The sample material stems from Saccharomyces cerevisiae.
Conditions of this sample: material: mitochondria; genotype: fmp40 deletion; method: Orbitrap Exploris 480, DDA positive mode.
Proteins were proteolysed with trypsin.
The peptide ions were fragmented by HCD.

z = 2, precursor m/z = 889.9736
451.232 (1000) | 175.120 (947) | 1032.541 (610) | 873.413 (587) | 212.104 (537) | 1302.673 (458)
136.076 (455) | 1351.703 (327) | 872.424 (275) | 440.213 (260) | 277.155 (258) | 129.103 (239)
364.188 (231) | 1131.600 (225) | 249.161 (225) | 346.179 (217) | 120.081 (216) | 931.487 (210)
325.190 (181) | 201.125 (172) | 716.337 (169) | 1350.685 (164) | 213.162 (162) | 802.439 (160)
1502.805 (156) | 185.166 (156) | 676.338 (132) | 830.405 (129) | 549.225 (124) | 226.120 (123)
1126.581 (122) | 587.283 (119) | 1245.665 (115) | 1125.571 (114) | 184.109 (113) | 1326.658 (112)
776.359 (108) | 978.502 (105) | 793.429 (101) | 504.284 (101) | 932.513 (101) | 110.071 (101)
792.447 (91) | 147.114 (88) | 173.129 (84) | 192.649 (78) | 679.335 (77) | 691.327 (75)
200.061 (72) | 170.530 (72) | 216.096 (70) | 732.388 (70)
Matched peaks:
ion	m/z
imm Y	136.076
y1	175.120
a2	249.161
b2	277.155
b3-18	346.179
b3	364.188
y4	504.284
y7	802.439
y8	931.487
y9	1032.541
y10	1131.600
y11	1245.665
y12	1302.673
y14	1502.805
Potential peptides:
* YLSIGNVTEANILTDR	99%
PTMs: none
Error: +6.5 ppm
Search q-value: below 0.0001
Organism: Saccharomyces cerevisiae
Precursor neutral mass: 1777.933 Da
Residues whose order the peaks leave open: Y1-L2, A10-I12, L13-D15